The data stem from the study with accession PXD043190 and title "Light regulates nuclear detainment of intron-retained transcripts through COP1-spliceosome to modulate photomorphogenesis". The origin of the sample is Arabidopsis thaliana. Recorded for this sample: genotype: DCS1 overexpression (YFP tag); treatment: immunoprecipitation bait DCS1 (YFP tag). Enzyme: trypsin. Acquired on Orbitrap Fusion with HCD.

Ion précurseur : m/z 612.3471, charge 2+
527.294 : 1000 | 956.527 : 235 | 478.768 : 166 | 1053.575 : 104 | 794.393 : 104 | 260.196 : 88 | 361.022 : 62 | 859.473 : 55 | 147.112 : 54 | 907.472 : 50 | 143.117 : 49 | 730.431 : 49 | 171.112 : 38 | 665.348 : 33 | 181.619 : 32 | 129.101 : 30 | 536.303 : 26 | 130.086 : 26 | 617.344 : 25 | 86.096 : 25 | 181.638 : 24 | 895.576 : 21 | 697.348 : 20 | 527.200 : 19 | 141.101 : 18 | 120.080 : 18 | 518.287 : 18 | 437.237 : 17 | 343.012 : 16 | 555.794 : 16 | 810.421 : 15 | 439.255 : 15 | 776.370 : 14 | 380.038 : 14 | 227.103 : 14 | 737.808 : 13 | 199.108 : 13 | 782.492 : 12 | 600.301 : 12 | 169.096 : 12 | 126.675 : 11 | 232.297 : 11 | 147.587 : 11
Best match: VAPPELVEELK - secure, 99%
Molecular formula: C56H94N12O18
Monoisotopic mass: 1222.6809 Da
Intensity explained: 81%
Cleavages seen: 8 of 10
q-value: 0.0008
Neutral mass: 1222.680 Da
Specificity: one end was not made by the enzyme
Residues whose order the peaks leave open: V1-A2
Peak annotations:
527.294 : 1000 "y9++" | 956.527 : 235 "y8" | 478.768 : 166 "y8++" | 1053.575 : 104 "y9" | 794.393 : 104 "none" | 260.196 : 88 "y2" | 361.022 : 62 "none" | 859.473 : 55 "y7" | 147.112 : 54 "y1" | 907.472 : 50 "none" | 143.117 : 49 "a2" | 730.431 : 49 "y6" | 171.112 : 38 "b2" | 665.348 : 33 "internal PPELVE" | 181.619 : 32 "none" | 129.101 : 30 "y1-H2O" | 536.303 : 26 "internal PPELV" | 130.086 : 26 "y1-NH3" | 617.344 : 25 "y5" | 86.096 : 25 "imm. L/I" | 181.638 : 24 "none" | 895.576 : 21 "none" | 697.348 : 20 "none" | 527.200 : 19 "none" | 141.101 : 18 "internal AP-CO" | 120.080 : 18 "none" | 518.287 : 18 "y4" | 437.237 : 17 "internal PPEL" | 343.012 : 16 "none" | 555.794 : 16 "none" | 810.421 : 15 "none" | 439.255 : 15 "internal PELV" | 776.370 : 14 "none" | 380.038 : 14 "none" | 227.103 : 14 "internal PE" | 737.808 : 13 "none" | 199.108 : 13 "internal PE-CO" | 782.492 : 12 "none" | 600.301 : 12 "none" | 169.096 : 12 "internal AP" | 126.675 : 11 "none" | 232.297 : 11 "none" | 147.587 : 11 "none"